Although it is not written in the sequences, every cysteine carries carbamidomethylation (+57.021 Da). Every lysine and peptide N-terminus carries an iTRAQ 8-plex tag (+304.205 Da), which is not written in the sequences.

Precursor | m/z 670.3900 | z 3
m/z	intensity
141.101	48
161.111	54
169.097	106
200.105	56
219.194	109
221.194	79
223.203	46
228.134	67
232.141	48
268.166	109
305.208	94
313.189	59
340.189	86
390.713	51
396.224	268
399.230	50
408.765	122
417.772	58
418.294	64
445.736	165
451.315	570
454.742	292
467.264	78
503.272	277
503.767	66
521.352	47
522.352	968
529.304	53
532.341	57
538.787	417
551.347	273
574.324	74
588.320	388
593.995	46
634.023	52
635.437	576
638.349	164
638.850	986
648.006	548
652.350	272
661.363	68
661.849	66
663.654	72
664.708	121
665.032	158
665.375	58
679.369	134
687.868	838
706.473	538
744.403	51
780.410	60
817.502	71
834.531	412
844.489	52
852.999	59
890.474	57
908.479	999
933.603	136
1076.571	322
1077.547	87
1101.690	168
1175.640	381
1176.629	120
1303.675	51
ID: NLM[+15.9949]TQPAVQALAK, 98%
Chemical formula: C74[13C]14H153N23[15N]2O25S
Order taken from the database: N1-L2, P6-A7
Annotation:
b5	908.479
y2	522.352
y3	635.437
y1	451.315
y4	706.473
y5	834.531
b8	1175.640
b7	1076.571
y8^2	551.347
internal QPAV	396.224
y8	1101.690
y6	933.603
b3	679.369
precursor-17^3	664.708
internal PAV	268.166
internal PA	169.097
y5-17	817.502
b3-18	661.363
internal VQ	228.134
b4	780.410
y5^2	417.772
b2	532.341
b5-18	890.474
b9	1303.675
internal PA-28	141.101

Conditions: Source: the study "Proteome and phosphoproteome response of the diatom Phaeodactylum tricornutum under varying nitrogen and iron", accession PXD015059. Taxonomy: Phaeodactylum tricornutum. Conditions of this sample: material: cells. The protease here was trypsin. Which instrument? LTQ Orbitrap Velos.